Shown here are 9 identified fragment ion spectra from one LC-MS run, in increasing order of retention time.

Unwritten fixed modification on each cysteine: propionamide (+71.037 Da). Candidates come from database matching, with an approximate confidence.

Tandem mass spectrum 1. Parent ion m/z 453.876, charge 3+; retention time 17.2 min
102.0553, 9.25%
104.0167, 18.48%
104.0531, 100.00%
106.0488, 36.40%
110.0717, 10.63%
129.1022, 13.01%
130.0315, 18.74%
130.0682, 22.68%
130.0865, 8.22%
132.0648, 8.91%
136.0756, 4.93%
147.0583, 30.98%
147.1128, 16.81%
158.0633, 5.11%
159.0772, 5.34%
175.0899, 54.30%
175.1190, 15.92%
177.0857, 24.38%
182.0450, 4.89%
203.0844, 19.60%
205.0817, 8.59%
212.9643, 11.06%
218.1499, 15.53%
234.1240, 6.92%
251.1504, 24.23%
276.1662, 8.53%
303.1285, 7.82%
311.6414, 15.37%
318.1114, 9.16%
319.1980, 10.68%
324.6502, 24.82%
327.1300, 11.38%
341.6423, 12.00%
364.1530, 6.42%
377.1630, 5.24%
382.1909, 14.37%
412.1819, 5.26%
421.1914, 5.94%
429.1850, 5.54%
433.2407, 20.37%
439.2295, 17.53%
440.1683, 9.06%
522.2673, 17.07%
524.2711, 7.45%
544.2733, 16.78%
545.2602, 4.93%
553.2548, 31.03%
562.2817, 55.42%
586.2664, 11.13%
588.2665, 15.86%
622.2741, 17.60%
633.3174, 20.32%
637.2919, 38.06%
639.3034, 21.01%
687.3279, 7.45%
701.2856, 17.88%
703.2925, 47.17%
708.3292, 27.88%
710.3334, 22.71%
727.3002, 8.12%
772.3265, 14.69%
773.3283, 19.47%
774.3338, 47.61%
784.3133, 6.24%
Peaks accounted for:
- Imm-E, 102.0553
- Imm-M, 104.0531
- Imm-H, 110.0717
- y1-H2O, 129.1022
- y1-NH3, 130.0865
- y1, 147.1128
- y2, 218.1499
- b2, 251.1504
- y3, 319.1980
- b6^2, 364.1530
- b3, 382.1909
- y4, 433.2407
- int HMGN, 440.1683
- y5-H2O, 544.2733
- y5-NH3, 545.2602
- b5, 553.2548
- y5, 562.2817
- y6, 633.3174
- b6, 727.3002
Leading candidate: IHMGNCAENTAK (99%)
Formula: C54H90N18O19S2; Calculated monoisotopic mass: 1358.6071 Da; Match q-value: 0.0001; Source protein: Acetyl-CoA acetyltransferase, mitochondrial (ACAT1, Q29RZ0); Order not shown by the fragments: I1-H2, G4-N5

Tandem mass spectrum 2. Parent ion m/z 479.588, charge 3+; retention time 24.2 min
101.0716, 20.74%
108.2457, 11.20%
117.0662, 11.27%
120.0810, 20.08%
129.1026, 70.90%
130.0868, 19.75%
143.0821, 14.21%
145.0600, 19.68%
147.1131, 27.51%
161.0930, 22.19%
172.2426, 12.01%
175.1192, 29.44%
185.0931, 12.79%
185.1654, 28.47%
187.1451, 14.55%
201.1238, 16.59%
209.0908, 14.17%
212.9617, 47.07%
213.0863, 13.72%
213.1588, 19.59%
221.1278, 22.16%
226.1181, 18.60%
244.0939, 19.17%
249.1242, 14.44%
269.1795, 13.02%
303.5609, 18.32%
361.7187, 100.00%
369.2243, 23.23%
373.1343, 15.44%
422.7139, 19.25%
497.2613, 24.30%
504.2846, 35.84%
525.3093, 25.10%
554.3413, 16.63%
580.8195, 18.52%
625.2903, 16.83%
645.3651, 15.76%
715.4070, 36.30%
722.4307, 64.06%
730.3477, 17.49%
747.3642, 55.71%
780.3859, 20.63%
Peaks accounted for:
- Imm-Q, 101.0716
- a2, 117.0662
- b2, 145.0600
- y1, 175.1192
- int PAG, 226.1181
- y7^2, 361.7187
- y3, 369.2243
- int DQE, 373.1343
- y10^2, 525.3093
- y5, 554.3413
- y11-NH3^2, 580.8195
- y7, 722.4307
Leading candidate: GSDQEVVPAGKPPR (90%)
Formula: C61H101N19O21; Calculated monoisotopic mass: 1435.7419 Da; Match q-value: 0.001; Source protein: Phosphoinositide 3-kinase regulatory subunit 4 (PIK3R4, A6QLW1); Order not shown by the fragments: G1-S2, D3-Q4, E5-V7, P8-A9, G10-K11

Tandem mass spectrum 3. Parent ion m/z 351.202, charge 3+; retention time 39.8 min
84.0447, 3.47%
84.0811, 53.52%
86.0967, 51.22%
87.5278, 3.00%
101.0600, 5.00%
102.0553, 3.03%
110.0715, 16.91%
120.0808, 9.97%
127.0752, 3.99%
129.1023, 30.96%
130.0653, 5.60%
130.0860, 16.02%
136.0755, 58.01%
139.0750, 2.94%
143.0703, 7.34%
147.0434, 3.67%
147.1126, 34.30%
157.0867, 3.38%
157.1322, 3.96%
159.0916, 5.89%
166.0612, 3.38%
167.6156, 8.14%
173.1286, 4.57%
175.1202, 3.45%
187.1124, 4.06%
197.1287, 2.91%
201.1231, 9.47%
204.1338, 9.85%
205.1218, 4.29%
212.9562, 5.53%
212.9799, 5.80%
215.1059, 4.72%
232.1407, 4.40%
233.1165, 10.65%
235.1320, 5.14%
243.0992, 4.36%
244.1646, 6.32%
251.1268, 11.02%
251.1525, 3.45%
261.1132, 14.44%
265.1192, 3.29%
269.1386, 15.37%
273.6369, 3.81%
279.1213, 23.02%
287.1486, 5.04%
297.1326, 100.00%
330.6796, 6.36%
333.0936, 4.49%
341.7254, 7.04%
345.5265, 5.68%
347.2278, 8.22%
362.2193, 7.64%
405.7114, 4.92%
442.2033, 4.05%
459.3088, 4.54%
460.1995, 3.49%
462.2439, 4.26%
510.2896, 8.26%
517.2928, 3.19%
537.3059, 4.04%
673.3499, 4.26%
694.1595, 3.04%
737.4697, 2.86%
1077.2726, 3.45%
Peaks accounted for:
- Imm-K-NH3, 84.0811
- Imm-L/I, 86.0967
- Imm-H, 110.0715
- y1-H2O, 129.1023
- y1-NH3, 130.0860
- Imm-Y, 136.0755
- y1, 147.1126
- precursor-NH3^3, 345.5265
- y3, 347.2278
- b3-NH3, 362.2193
- y6^2, 405.7114
- y7^2, 462.2439
- y4, 510.2896
- y5, 673.3499
Leading candidate: KIHYYSIK (99%)
Formula: C51H78N12O12; Calculated monoisotopic mass: 1050.5862 Da; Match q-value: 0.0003; Source protein: Dimethylglycine dehydrogenase (DMGDH, F1MDJ6); Order not shown by the fragments: S6-I7

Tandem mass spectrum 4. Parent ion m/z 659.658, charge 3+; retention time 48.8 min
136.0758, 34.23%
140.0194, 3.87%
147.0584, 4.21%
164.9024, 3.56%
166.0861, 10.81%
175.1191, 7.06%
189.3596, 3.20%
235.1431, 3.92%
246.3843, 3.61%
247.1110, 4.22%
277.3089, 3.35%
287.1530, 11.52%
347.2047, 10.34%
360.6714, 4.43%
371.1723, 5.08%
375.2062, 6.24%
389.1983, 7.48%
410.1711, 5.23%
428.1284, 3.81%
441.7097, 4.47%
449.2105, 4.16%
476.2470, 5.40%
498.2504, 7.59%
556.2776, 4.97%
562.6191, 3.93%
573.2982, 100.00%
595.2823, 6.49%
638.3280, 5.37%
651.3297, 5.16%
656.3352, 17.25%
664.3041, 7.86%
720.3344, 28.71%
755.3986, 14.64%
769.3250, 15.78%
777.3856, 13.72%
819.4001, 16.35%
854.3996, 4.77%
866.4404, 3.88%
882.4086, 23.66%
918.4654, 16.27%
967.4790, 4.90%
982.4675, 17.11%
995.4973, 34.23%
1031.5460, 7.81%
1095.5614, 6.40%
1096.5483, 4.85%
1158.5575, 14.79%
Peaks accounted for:
- Imm-Y, 136.0758
- y1, 175.1191
- int VM(+15.99), 247.1110
- y5^2, 287.1530
- y3, 347.2047
- y6^2, 360.6714
- int YVM(+15.99), 410.1711
- b7^2, 441.7097
- b4-H2O, 449.2105
- y4, 476.2470
- b8^2, 498.2504
- y5-NH3, 556.2776
- y5, 573.2982
- b5, 595.2823
- precursor-CH4SO^3, 638.3280
- y6-CH4SO, 656.3352
- y6, 720.3344
- b6, 769.3250
- y7, 819.4001
- b7, 882.4086
- y8-CH4SO, 918.4654
- y8, 982.4675
- b8, 995.4973
- y9-CH4SO, 1031.5460
- y9, 1095.5614
- b9, 1158.5575
Leading candidate: VEHTQCILYVM(+15.99)PETAR (99%)
Formula: C85H137N23O27S2; Calculated monoisotopic mass: 1975.9496 Da; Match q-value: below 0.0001; Order not shown by the fragments: V1-Q5, T14-A15

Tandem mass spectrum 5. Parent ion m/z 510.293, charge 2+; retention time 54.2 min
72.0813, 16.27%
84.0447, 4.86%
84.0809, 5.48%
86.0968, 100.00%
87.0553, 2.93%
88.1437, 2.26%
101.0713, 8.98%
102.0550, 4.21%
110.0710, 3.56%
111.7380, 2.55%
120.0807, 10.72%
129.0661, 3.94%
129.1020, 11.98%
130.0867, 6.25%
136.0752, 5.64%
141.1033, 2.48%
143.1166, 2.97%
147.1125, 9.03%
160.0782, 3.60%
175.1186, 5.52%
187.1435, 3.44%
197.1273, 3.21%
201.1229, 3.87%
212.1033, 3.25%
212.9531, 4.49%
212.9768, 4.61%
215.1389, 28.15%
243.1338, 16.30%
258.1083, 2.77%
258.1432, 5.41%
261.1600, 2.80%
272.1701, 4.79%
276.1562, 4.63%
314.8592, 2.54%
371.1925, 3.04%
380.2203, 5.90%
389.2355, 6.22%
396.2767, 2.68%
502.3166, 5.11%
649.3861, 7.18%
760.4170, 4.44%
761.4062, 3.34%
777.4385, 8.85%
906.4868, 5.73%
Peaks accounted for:
- Imm-E-H2O, 84.0447
- Imm-K-NH3, 84.0809
- Imm-L/I, 86.0968
- Imm-Q, 101.0713
- Imm-E, 102.0550
- Imm-F, 120.0807
- y1-H2O, 129.1020
- y1-NH3, 130.0867
- y1, 147.1125
- a2, 215.1389
- b2, 243.1338
- int EQ, 258.1083
- y2-H2O, 258.1432
- int FL, 261.1600
- y2, 276.1562
- b3, 371.1925
- y6-H2O^2, 380.2203
- y3, 389.2355
- y4, 502.3166
- y5, 649.3861
- y6-NH3, 760.4170
- y6, 777.4385
- y7, 906.4868
Leading candidate: IEQFLLEK (99%)
Formula: C48H78N10O14; Calculated monoisotopic mass: 1018.5699 Da; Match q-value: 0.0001; Source protein: Unconventional myosin-VIIb (MYO7B, A0AAA9T0J5); Order not shown by the fragments: none

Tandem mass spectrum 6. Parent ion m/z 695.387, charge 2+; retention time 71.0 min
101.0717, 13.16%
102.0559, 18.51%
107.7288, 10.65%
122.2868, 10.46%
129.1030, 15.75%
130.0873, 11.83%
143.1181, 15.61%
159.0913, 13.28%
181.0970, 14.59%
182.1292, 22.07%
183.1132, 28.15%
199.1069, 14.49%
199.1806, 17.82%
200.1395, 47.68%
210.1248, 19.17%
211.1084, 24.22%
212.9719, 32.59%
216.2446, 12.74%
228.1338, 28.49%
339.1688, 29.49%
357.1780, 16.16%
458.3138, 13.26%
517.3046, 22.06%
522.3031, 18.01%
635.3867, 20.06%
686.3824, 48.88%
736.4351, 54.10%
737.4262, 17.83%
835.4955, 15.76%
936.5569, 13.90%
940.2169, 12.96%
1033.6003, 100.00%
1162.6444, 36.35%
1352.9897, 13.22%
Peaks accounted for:
- a1, 101.0717
- Imm-E, 102.0559
- int PT-H2O, 181.0970
- int PT, 199.1069
- a2, 200.1395
- b2-H2O, 210.1248
- b2-NH3, 211.1084
- b2, 228.1338
- b3-H2O, 339.1688
- b3, 357.1780
- y9^2, 517.3046
- y4, 522.3031
- y5, 635.3867
- precursor-H2O^2, 686.3824
- y6, 736.4351
- y7, 835.4955
- y8, 936.5569
- y9, 1033.6003
- y10, 1162.6444
Leading candidate: QVEPTVTIFLSR (99%)
Formula: C63H104N16O19; Calculated monoisotopic mass: 1388.7664 Da; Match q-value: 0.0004; Source protein: BoLa class II histocompatibility antigen, DQB*0101 beta chain (BoLA-DQB, Q9TVC8); Order not shown by the fragments: Q1-V2, F9-R12

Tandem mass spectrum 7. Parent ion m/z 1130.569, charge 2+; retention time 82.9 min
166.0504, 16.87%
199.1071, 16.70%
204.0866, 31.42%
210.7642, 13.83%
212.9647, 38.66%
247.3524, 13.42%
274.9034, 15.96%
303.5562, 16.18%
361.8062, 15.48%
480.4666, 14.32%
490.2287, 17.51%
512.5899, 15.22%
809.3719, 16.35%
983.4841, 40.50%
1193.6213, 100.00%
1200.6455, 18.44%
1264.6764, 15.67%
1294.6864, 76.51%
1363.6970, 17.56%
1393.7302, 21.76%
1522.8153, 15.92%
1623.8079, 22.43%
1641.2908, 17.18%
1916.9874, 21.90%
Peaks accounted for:
- int TP, 199.1071
- b4, 490.2287
- y10, 983.4841
- y12, 1193.6213
- y13, 1294.6864
- y14, 1393.7302
- y15, 1522.8153
- y16, 1623.8079
Leading candidate: LFNDFTEVTPIGSGGFGQVFK (90%)
Formula: C106H154N24O31; Calculated monoisotopic mass: 2259.1212 Da; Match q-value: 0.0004; Order not shown by the fragments: L1-D4, P10-I11, G12-K21

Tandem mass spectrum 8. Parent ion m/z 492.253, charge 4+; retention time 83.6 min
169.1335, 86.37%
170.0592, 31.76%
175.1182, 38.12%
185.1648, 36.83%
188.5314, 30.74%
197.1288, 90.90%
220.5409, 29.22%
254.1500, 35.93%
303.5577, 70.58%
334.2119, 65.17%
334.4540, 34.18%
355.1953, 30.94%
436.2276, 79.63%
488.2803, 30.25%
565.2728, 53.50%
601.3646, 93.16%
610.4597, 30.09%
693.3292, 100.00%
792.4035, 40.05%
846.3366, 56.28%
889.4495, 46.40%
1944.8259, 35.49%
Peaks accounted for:
- y1, 175.1182
- int PVG, 254.1500
- y3, 436.2276
- y4, 565.2728
- y6, 693.3292
- y7, 792.4035
- y8, 889.4495
Leading candidate: LAMQEFMILPVGAENFR (90%)
Formula: C89H140N22O24S2; Calculated monoisotopic mass: 1964.9852 Da; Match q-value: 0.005; Source protein: Alpha-enolase (ENO1, Q9XSJ4); Order not shown by the fragments: L1-L9, G12-A13, N15-F16

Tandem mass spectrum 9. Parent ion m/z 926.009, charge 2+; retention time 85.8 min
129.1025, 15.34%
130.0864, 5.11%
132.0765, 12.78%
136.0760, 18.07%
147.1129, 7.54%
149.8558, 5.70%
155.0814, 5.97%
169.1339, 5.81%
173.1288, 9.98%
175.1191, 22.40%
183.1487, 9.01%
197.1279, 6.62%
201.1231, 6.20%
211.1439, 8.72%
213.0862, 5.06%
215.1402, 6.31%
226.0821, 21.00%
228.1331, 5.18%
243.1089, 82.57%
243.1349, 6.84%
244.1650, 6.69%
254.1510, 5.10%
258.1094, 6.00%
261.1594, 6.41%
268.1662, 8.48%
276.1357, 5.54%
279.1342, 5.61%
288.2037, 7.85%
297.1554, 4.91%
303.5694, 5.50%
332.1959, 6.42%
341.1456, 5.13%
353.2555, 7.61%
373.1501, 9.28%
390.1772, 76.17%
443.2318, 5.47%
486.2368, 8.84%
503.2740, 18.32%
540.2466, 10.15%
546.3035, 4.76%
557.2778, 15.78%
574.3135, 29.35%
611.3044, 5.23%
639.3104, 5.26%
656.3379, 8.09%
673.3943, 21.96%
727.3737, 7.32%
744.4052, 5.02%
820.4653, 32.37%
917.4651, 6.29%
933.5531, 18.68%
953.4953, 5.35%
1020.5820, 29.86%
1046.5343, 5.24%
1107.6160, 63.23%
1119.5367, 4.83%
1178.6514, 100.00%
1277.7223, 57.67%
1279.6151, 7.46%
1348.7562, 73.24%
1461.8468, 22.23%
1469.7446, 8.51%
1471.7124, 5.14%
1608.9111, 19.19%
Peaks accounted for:
- int SL-CO, 173.1288
- y1, 175.1191
- int SL, 201.1231
- b2-NH3, 226.0821
- b2, 243.1089
- int FL, 261.1594
- int QF, 276.1357
- y2, 288.2037
- int FLA, 332.1959
- b3-NH3, 373.1501
- b3, 390.1772
- b4-NH3, 486.2368
- b5-NH3, 557.2778
- b6-NH3, 656.3379
- y6, 673.3943
- b7-NH3, 727.3737
- b7, 744.4052
- y7, 820.4653
- y8, 933.5531
- y9, 1020.5820
- y10, 1107.6160
- y11, 1178.6514
- y12, 1277.7223
- y13, 1348.7562
- y14, 1461.8468
- y15, 1608.9111
Leading candidate: NQFLAVASSLFVASQLR (99%)
Formula: C84H135N23O24; Calculated monoisotopic mass: 1850.0050 Da; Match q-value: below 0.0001; Source protein: Propionyl-CoA carboxylase alpha chain, mitochondrial (PCCA, A0A3Q1LYL5); Order not shown by the fragments: N1-Q2, V12-Q15

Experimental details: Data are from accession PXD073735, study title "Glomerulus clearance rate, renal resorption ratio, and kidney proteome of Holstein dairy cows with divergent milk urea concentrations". The biological source of the sample is Bos taurus. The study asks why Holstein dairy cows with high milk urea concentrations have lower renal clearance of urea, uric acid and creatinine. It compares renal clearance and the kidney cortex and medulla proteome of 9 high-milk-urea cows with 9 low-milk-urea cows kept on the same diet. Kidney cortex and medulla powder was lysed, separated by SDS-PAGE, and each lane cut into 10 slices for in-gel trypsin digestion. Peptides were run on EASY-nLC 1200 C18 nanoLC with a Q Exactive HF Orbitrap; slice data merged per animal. Peptides were produced with trypsin as the protease. Analysis was carried out on Q Exactive HF.